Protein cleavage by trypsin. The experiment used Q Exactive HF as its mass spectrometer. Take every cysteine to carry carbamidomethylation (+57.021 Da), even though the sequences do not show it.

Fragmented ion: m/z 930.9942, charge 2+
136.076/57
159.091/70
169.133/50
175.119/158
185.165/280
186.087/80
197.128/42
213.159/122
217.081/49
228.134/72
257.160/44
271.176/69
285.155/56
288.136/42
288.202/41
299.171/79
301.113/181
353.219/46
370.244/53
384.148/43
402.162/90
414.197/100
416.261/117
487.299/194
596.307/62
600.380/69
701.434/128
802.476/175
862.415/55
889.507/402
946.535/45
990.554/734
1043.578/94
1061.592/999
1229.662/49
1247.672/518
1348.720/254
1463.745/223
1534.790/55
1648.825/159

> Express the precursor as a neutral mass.
1859.974 Da, which is the difference m/z − 1.00728 multiplied by 2.

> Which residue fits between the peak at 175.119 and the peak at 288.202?
The interval measures 113.083 and matches leucine or isoleucine (L/I), residue mass 113.084.

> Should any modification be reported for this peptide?
No, there is none to report.

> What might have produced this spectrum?
* VLGGADTWATSTTIAGALR, 0.99

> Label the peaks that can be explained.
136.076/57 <?>
159.091/70 <immonium W>
169.133/50 <?>
175.119/158 <y1>
185.165/280 <a2>
186.087/80 <int GGA>
197.128/42 <?>
213.159/122 <b2>
217.081/49 <int DT>
228.134/72 <int LGG>
257.160/44 <?>
271.176/69 <y2-NH3>
285.155/56 <?>
288.136/42 <int TW>
288.202/41 <y2>
299.171/79 <int LGGA>
301.113/181 <int GGAD>
353.219/46 <?>
370.244/53 <?>
384.148/43 <?>
402.162/90 <?>
414.197/100 <?>
416.261/117 <y4>
487.299/194 <y5>
596.307/62 <b7-H2O>
600.380/69 <y6>
701.434/128 <y7>
802.476/175 <y8>
862.415/55 <?>
889.507/402 <y9>
946.535/45 <?>
990.554/734 <y10>
1043.578/94 <y11-H2O>
1061.592/999 <y11>
1229.662/49 <y12-H2O>
1247.672/518 <y12>
1348.720/254 <y13>
1463.745/223 <y14>
1534.790/55 <y15>
1648.825/159 <y17>

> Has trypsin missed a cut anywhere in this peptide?
None present.

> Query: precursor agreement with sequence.
A theoretical m/z of 930.9943 puts the error at -0.1 ppm.